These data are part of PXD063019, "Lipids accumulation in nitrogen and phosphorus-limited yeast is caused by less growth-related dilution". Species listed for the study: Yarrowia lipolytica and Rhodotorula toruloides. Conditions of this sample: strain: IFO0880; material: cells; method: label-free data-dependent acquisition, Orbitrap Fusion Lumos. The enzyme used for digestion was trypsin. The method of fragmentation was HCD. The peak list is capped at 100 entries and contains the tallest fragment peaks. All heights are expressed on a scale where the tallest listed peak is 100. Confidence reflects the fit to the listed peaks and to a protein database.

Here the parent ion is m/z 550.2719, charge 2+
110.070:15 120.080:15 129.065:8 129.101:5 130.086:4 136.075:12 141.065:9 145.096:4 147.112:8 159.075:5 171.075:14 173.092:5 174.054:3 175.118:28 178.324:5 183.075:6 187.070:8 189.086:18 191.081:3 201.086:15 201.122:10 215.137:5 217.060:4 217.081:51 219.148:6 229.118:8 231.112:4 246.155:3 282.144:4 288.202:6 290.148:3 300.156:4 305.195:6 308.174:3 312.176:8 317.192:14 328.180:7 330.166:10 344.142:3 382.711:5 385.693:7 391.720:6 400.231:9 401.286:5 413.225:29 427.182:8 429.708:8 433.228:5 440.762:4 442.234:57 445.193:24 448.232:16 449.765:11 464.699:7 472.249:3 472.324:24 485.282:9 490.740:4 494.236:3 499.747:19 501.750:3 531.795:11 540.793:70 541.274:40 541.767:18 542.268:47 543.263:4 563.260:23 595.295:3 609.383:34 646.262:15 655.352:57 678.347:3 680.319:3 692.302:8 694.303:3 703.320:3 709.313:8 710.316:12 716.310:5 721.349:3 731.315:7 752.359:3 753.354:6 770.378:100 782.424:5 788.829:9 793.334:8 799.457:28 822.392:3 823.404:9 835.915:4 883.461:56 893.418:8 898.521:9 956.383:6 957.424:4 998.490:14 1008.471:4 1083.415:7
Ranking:
- TDLDLETHR (almost certain)
Modified residues: none
Error: -1.2 ppm
Explained intensity: 46%
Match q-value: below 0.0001
Observed mass: 1098.529 Da
Termini: one end was not made by the enzyme
Peaks accounted for: y1 +R = 175.118; y2 +H = 312.176; y3 +T = 413.225; y4 +E = 542.268; y5 +L = 655.352; y5++ = 328.180; y6 +D = 770.378; y6++ = 385.693; y7 +L = 883.461; y7++ = 442.234; y8 +D = 998.490; y8++ = 499.747; b2 +TD = 217.081; b3 +L = 330.166; b4 +D = 445.193; y6-NH3 = 753.354; y7-H2O++ = 433.228; y8-H2O++ = 490.740; b4-H2O = 427.182; a2 = 189.086; int. DL-CO = 201.122; int. DL = 229.118; int. DLD = 344.142; imm. H = 110.070